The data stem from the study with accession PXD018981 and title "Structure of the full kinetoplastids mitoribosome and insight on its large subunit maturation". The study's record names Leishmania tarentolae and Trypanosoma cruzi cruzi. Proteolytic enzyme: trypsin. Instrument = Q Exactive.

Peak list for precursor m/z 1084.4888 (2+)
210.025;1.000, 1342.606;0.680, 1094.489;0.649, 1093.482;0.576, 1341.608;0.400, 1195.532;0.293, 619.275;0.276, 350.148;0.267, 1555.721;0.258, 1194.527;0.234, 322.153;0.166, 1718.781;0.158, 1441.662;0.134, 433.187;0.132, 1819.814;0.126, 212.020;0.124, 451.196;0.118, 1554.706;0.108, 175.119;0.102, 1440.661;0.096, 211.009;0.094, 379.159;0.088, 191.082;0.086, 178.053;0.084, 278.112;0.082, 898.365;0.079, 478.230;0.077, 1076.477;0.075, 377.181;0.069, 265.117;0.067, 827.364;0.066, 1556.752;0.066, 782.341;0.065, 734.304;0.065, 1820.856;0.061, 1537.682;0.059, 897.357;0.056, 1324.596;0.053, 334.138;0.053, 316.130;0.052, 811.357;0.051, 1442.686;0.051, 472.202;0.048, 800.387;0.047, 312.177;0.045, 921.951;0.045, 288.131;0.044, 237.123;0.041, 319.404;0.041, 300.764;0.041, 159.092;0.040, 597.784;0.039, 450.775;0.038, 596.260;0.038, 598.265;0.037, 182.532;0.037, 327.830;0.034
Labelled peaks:
immonium W	159.092
y1	175.119
y2	312.177
a2	322.153
b2	350.148
internal YNV	377.181
internal TYN	379.159
b3-H2O	433.187
b3	451.196
y3	472.202
internal TYNV	478.230
y4	619.275
y5	734.304
b6	827.364
y6	897.357
y8	1093.482
y8 isotope	1094.489
y9	1194.527
y9 isotope	1195.532
y10	1341.608
y11	1440.661
y11 isotope	1441.662
y12-NH3	1537.682
y12	1554.706
Proposed sequence: YWTYNVFTPVYDFC(cam)HR - 99%
Mods: carbamidomethylation on C14
Chemical formula: C104H134N24O26S
Calculated monoisotopic mass: 2166.9622 Da
Error: +0.4 ppm
Share of listed intensity explained: 52%
Backbone bonds with an ion: 13 of 15
Order not shown by the fragments: Y1-W2, P9-V10